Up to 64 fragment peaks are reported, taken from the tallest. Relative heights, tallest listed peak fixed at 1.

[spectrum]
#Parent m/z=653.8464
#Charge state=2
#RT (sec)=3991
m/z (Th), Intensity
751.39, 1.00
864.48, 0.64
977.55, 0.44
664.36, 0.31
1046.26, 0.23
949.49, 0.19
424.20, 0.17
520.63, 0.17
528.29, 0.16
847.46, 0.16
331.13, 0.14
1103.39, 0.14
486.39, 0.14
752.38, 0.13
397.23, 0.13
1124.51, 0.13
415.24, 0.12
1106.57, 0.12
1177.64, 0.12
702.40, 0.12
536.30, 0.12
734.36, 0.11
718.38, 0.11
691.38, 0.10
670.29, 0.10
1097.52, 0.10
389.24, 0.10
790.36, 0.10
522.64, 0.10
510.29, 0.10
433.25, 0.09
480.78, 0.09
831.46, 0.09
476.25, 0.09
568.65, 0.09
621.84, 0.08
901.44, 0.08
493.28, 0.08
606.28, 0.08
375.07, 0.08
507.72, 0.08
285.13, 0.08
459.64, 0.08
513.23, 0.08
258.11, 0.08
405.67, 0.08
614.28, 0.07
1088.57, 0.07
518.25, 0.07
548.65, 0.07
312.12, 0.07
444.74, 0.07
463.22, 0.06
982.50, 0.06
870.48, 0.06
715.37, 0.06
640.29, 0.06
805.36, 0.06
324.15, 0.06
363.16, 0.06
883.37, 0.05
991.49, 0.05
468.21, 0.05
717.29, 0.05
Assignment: EAELISQFIEK
ID confidence: 99%
Modifications: none | Monoisotopic mass: 1305.6816 Da | Mass error: -2.6 ppm | Explained intensity: 42% | Order not shown by the fragments: A2-E3, I9-K11
What each peak is:
312.12,b3-H2O
363.16,internal-SQF
389.24,y3
480.78,y8-NH3++
518.25,internal-QFIE
536.30,y4
664.36,y5
734.36,y6-NH3
751.39,y6
847.46,y7-NH3
864.48,y7
901.44,b8-NH3
977.55,y8
1088.57,y9-H2O
1177.64,y10

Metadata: Protease for the digest: trypsin. Instrument = timsTOF Pro.